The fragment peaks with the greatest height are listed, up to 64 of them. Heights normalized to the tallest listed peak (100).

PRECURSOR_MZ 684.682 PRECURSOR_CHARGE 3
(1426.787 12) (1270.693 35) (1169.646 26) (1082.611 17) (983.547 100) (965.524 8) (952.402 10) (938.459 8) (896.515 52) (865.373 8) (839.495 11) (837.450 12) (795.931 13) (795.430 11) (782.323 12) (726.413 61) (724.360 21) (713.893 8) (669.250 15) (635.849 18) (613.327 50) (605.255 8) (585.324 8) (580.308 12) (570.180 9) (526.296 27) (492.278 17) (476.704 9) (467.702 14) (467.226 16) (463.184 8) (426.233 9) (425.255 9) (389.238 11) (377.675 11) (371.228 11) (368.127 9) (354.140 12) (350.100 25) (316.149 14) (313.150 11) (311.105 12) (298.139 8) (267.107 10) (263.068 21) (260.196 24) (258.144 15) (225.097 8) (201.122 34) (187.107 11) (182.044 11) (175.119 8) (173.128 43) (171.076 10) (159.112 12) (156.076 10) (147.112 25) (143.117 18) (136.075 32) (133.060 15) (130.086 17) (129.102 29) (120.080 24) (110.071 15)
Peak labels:
110.071,immonium H
129.102,y1-H2O+
130.086,y1-NH3+
136.075,immonium Y
147.112,y1+
159.112,internal-SV-CO
173.128,a2+
187.107,internal-SV
201.122,b2+
225.097,internal-SH
258.144,internal-GVT
260.196,y2+
263.068,internal-DM[Oxidation]
267.107,internal-HE
298.139,b3-H2O+
311.105,internal-M[Oxidation]Y
316.149,b3+
350.100,internal-SDM[Oxidation]
354.140,internal-SHE
368.127,internal-M[Oxidation]YG
371.228,y3-H2O+
389.238,y3+
463.184,b4+
467.226,internal-LSHE
492.278,y9++
526.296,y4+
585.324,y11++
613.327,y5+
635.849,y12++
713.893,y14++
726.413,y6+
795.430,y15++
795.931,y15++ isotope
839.495,y7+
865.373,b8-H2O+
896.515,y8+
952.402,b9-H2O+
983.547,y9+
1082.611,y10+
1169.646,y11+
1270.693,y12+
1426.787,y14+
Rank 1: ISDM[Oxidation]YGVTSVSGILSHELK (prob. 0.99)
Intensity explained: 77%; Cleavages seen: 16 of 18; Protein: Proliferation-associated protein A (prlA, Q1ZXG4); Organism: Dictyostelium discoideum; Observed mass: 2051.024 Da; Residues whose order the peaks leave open: I1-S2, G6-V7

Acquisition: Species listed for the study: Dictyostelium discoideum and Salmonella enterica subsp. enterica serovar Typhimurium str. 14028S. Protein digestion was performed with trypsin. Fragment spectra were generated by HCD and measured on Q Exactive.